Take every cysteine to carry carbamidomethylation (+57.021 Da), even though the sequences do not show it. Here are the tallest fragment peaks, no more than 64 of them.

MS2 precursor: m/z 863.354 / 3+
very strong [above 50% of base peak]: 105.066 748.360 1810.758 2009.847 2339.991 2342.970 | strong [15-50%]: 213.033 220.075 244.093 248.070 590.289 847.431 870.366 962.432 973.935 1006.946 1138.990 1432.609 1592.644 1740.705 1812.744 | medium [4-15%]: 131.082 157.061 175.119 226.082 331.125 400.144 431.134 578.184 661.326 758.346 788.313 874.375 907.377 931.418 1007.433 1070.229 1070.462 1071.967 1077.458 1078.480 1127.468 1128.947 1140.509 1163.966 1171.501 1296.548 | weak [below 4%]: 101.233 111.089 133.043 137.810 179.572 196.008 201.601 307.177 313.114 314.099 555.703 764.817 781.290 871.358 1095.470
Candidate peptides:
  SCSNESLAFCHAM[+15.9949]DDVSASAQER: firm
Molecular formula: C101H158N32O42S3
Explained intensity: 46%
Protein match: Choline/carnitine acyltransferase domain-containing protein (Dmel\CG5265, Q9VEM4)
Position in protein: 478-500
Measured neutral mass: 2587.040 Da
Residues the ladder does not order: S1-C2, H11-D15, S19-E22
Peak labels:
mz,ion
133.043,imm. C(cam)
175.119,y1
220.075,a2
226.082,internal-NE-H2O
244.093,internal-NE
248.070,b2
313.114,internal-SNE-H2O
331.125,internal-SNE
431.134,b4-H2O
578.184,b5
590.289,y5
661.326,y6
748.360,y7
788.313,y14-NH3 2+
847.431,y8
870.366,y15 2+
962.432,y17 2+
1070.462,y19 2+
1127.468,y20 2+
1432.609,y13
1592.644,y14
1810.758,y16

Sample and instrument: The origin of the sample is Drosophila melanogaster. The sample: strain: w1118; material: sperm from seminal vesicles; time: 7 days old; medium: cornmeal medium. The sample was digested using trypsin. Note that the instrument was Q Exactive.